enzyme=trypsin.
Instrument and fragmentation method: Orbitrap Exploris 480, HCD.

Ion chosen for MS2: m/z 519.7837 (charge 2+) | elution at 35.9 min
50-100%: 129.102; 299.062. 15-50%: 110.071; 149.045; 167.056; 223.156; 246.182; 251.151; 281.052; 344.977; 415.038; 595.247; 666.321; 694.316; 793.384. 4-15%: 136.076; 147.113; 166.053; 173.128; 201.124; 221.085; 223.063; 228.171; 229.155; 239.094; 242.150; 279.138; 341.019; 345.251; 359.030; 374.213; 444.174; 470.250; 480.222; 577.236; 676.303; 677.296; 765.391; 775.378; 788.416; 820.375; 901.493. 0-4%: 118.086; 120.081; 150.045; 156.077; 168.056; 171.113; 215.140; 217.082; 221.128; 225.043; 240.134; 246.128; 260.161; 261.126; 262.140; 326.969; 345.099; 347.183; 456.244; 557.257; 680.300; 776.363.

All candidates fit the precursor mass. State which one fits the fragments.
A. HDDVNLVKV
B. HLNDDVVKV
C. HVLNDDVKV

Final answer: B, HLNDDVVKV. Ion matches (b and y): 6 for A, 10 for B and 6 for C.

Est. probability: 0.99
Peak identities:
b6: 694.316
immonium H: 110.071
b7: 793.384
b5: 595.247
y2: 246.182
b2: 251.151
a2: 223.156
a6: 666.321
a7: 765.391
y7: 788.416
y2-H2O: 228.171
internal NDDV: 444.174
y2-NH3: 229.155
b5-H2O: 577.236
y8: 901.493
b4: 480.222
b6-H2O: 676.303
b6-NH3: 677.296
y3: 345.251
b7-H2O: 775.378
b3-H2O: 347.183
b7-NH3: 776.363
y1: 118.086